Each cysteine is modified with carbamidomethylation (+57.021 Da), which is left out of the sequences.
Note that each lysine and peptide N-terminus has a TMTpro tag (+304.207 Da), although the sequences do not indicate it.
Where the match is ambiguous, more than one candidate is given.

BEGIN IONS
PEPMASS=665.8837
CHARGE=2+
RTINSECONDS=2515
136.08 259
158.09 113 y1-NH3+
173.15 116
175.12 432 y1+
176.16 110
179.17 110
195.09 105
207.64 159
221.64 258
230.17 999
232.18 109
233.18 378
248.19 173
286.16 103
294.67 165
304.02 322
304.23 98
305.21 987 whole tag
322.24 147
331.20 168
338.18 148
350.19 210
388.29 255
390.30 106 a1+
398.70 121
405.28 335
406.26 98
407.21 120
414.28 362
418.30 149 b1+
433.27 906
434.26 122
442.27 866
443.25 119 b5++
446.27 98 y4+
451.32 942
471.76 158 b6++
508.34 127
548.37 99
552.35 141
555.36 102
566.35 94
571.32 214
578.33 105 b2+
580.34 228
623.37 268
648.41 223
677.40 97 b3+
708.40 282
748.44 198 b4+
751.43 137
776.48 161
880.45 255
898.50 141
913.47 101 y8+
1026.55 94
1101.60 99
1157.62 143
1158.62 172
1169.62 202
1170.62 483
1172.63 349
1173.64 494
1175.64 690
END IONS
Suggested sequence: LCVAHGITR
Posterior probability: 0.90
PTMs: only the fixed ones | Formula: C51[13C]7H100N16[15N]2O15S | Theoretical neutral mass: 1329.7512 Da | Error: +1.3 ppm | Intensity explained: 17% | Backbone bonds with an ion: 7 of 8 | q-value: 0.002 | Order not fixed by the main ion series: I7-T8

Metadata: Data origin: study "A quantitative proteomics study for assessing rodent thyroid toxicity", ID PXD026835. The sample was prepared from Rattus norvegicus. The proteins underwent trypsin digestion. Instrument = Q Exactive HF; fragmentation = HCD.